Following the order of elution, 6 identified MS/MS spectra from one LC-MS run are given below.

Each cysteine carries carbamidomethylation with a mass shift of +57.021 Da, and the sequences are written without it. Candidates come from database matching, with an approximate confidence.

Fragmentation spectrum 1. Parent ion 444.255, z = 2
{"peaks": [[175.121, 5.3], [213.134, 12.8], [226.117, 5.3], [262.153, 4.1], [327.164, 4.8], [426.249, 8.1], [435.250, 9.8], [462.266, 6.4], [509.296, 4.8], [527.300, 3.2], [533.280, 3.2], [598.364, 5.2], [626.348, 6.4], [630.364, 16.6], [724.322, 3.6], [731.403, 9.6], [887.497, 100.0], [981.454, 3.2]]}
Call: RTPATVSR (high, 99%)
Fragment ions: 175.121 is y1+, 262.153 is y2+, 426.249 is b4+, 435.250 is precursor-H2O++, 462.266 is y4+, 509.296 is b5-H2O+, 527.300 is b5+, 630.364 is y6+, 731.403 is y7+

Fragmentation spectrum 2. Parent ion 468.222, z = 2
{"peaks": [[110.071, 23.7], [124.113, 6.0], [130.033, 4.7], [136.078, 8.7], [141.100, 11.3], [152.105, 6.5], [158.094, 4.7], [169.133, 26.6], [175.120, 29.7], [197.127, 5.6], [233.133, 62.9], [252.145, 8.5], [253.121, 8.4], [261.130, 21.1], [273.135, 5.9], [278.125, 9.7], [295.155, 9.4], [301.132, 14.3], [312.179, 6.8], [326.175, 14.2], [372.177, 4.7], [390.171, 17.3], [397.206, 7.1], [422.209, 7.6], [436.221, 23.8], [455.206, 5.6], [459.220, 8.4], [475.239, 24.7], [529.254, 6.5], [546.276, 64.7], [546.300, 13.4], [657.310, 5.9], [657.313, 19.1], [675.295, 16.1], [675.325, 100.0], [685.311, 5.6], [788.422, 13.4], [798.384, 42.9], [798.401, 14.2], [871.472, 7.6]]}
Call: M(ox)IEAYHR (high, 99%)
Fragment ions: 110.071 is imm. H, 136.078 is imm. Y, 158.094 is y1-NH3+, 175.120 is y1+, 197.127 is b2-CH4SO+, 233.133 is a2+, 261.130 is b2+, 273.135 is internal YH-CO, 295.155 is y2-NH3+, 301.132 is internal YH, 312.179 is y2+, 390.171 is b3+, 397.206 is b4-CH4SO+, 459.220 is precursor-H2O++, 475.239 is y3+, 529.254 is y4-NH3+, 546.276 is y4+, 657.310 is y5-H2O+, 675.325 is y5+

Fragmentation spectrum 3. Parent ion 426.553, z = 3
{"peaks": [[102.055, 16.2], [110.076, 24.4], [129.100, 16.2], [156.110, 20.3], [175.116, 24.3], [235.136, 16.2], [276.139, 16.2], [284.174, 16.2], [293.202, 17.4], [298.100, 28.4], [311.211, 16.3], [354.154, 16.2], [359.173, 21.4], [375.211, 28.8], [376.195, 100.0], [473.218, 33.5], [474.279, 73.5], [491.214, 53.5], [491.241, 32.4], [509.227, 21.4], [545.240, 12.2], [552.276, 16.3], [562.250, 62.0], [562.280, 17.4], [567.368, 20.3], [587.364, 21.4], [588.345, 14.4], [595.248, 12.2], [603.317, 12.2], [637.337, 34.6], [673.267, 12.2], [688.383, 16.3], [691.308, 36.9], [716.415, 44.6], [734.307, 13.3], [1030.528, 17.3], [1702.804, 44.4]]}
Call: M(ox)KVVIEADGGSR (high, 99%)
Fragment ions: 102.055 is imm. E, 175.116 is y1+, 276.139 is b2+, 311.211 is b3-CH4SO+, 359.173 is y4-NH3+, 375.211 is b3+, 376.195 is y4+, 473.218 is y5-H2O+, 474.279 is b4+, 491.214 is y5+, 545.240 is y6-NH3+, 552.276 is b11++, 562.250 is y6+, 587.364 is b5+, 691.308 is y7+, 716.415 is b6+

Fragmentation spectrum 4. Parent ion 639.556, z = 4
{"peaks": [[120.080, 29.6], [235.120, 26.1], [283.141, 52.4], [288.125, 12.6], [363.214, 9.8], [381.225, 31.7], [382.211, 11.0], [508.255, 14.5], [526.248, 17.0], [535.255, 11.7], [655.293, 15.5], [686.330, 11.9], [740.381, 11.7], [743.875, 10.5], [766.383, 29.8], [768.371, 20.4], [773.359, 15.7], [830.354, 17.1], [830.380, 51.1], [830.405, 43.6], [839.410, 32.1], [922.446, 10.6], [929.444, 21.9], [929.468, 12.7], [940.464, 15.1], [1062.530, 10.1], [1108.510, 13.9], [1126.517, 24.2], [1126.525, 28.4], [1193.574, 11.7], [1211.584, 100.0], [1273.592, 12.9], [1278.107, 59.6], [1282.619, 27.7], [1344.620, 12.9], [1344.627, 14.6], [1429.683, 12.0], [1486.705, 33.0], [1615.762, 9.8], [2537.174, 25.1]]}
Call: LM(ox)AGHELATEGFAPGQVGSSAM(ox)PHK (high, 99%)
Fragment ions: 120.080 is imm. F, 235.120 is internal PH, 283.141 is internal PGQ, 363.214 is y3-H2O+, 381.225 is y3+, 382.211 is internal PGQV, 526.248 is b5+, 535.255 is b10++, 655.293 is b6+, 686.330 is y6+, 740.381 is a7+, 766.383 is y8-CH4SO+, 768.371 is b7+, 773.359 is y7+, 830.380 is y8+, 839.410 is b8+, 922.446 is b9-H2O+, 929.444 is y9+, 940.464 is b9+, 1108.510 is b11-H2O+, 1126.517 is b11+, 1193.574 is y12-H2O+, 1211.584 is y12+, 1273.592 is b12+, 1278.107 is precursor++, 1282.619 is y13+, 1344.627 is b13+, 1429.683 is y14+, 1486.705 is y15+, 1615.762 is y16+

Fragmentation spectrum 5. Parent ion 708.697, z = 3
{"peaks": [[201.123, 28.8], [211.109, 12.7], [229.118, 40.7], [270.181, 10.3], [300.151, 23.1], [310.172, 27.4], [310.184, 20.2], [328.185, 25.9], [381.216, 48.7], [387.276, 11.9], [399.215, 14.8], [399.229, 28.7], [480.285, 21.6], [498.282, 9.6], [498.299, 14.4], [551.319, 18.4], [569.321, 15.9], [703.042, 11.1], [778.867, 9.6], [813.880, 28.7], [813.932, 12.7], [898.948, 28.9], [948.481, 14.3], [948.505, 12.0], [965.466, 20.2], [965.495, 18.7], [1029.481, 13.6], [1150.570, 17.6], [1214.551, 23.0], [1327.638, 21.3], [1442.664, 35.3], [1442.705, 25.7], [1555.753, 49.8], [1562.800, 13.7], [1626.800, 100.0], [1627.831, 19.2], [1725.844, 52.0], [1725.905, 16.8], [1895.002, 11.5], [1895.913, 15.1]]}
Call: EVVAVAIDLGQGGEHM(ox)DVIR (high, 99%)
Fragment ions: 201.123 is a2+, 211.109 is b2-H2O+, 229.118 is b2+, 270.181 is internal VVA, 310.172 is b3-H2O+, 328.185 is b3+, 381.216 is b4-H2O+, 387.276 is y3+, 399.229 is b4+, 480.285 is b5-H2O+, 498.299 is b5+, 551.319 is b6-H2O+, 569.321 is b6+, 898.948 is y17++, 948.481 is y18++, 1029.481 is y9+, 1214.551 is y11+, 1327.638 is y12+, 1442.664 is y13+, 1555.753 is y14+, 1626.800 is y15+, 1725.844 is y16+

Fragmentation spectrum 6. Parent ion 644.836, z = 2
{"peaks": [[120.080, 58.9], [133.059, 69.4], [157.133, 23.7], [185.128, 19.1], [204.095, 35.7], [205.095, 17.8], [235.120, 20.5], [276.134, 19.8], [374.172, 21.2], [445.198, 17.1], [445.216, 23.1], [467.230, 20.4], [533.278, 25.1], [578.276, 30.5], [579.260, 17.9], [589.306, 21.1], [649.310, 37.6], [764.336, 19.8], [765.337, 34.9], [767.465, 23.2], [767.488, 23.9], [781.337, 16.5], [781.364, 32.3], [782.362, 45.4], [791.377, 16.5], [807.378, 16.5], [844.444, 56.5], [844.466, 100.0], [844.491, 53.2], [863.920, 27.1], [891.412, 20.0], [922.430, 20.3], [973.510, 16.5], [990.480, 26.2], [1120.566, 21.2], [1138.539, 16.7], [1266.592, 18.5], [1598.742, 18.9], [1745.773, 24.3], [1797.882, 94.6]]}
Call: APFEPLTPGGFR (fairly high, 90%)
Fragment ions: 120.080 is imm. F, 374.172 is internal PFE, 445.216 is b4+, 533.278 is y5+, 844.466 is y8+, 973.510 is y9+, 1120.566 is y10+

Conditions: Sauton medium cultures; culture filtrate and cell lysate separated by SDS-PAGE; 40 and 60 kDa bands excised, reduced, alkylated, in-gel trypsin digestion; nanoLC on TripleTOF 5600+ in data-dependent mode. Sample details: organism: Mycobacterium bovis BCG; medium: Sauton medium; extract: SDS-PAGE gel band, in-gel trypsin digest. Protease used: trypsin. What were the spectra measured on? TripleTOF 5600.